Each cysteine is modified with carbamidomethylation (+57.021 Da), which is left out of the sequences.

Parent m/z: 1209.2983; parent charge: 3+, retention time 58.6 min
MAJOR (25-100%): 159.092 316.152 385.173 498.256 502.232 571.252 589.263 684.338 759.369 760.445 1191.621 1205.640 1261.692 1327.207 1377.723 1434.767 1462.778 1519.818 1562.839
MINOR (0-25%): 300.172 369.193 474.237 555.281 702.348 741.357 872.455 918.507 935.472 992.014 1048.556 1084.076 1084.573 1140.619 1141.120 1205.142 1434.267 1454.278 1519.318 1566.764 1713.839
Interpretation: SDIWSLGITMIELAILRFPYDSWGTPFQQLK
P(correct): 99%
Modifications: none | Chemical formula: C171H257N39O46S | Calculated mass: 3624.8691 Da | Precursor mass error: +1.1 ppm | Explained intensity: 92% | Backbone bonds with an ion: 19 of 30 | Species: Homo sapiens | Observed mass: 3624.873 Da
Ion assignments: 159.092 = W immonium | 300.172 = int. IW | 316.152 = b3+ | 474.237 = a4+ | 502.232 = b4+ | 571.252 = b5-H2O+ | 589.263 = b5+ | 684.338 = b6-H2O+ | 702.348 = b6+ | 741.357 = b7-H2O+ | 759.369 = b7+ | 760.445 = y6+ | 872.455 = b8+ | 918.507 = y8+ | 935.472 = y15++ | 992.014 = y16++ | 1048.556 = y17++ | 1084.076 = y18++ | 1084.573 = y18++ 13C | 1140.619 = y19++ | 1141.120 = y19++ 13C | 1191.621 = y10+ | 1205.142 = y20++ | 1205.640 = y20++ 13C | 1261.692 = y21++ | 1327.207 = y22++ | 1377.723 = y23++ | 1434.267 = y24++ | 1434.767 = y24++ 13C | 1454.278 = y25-NH3++ | 1462.778 = y25++ | 1519.318 = y26++ | 1519.818 = y26++ 13C | 1562.839 = y27++ | 1566.764 = y13+ | 1713.839 = y14+

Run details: The sample under study is from Homo sapiens. The digesting enzyme was trypsin. Fragmentation technique: HCD.